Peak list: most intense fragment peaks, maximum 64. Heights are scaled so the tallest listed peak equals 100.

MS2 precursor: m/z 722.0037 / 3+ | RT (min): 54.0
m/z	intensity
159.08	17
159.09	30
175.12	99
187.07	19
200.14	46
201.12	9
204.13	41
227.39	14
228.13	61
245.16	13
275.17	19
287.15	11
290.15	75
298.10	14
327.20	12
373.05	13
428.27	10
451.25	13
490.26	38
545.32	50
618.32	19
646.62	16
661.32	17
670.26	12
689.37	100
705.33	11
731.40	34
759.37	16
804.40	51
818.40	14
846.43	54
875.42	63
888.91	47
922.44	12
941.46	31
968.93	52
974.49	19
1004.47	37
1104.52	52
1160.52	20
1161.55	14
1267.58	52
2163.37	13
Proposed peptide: FRLQWDQGEEGEAQTNAGK - 0.99
PTMs: none
Formula: C92H138N28O33
Monoisotopic mass: 2162.9981 Da
Error: -4.1 ppm
Bond coverage: 12 of 18
Source protein: Porin (porG, P95467)
Position in protein: 70-88
Organism: Paracoccus denitrificans
Residues whose order the peaks leave open: F1-Q4, G8-E9, T15-N16, G18-K19
Labelled peaks: 204.13 -> y2 | 275.17 -> y3 | 490.26 -> y5 | 618.32 -> y6 | 689.37 -> y7 | 818.40 -> y8 | 875.42 -> y9 | 1004.47 -> y10 | 545.32 -> b4 | 731.40 -> b5 | 846.43 -> b6 | 974.49 -> b7 | 287.15 -> b2-NH3 | 159.09 -> Imm-W

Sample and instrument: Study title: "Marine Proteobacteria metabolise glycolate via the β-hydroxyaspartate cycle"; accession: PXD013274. Biological source: Paracoccus denitrificans PD1222. Conditions of this sample: strain: PD1222; material: cells; time: mid-exponential phase; extract: SDS lysate, tryptic peptides (SP3). The digestion used trypsin. Mass spectrometer: Q Exactive.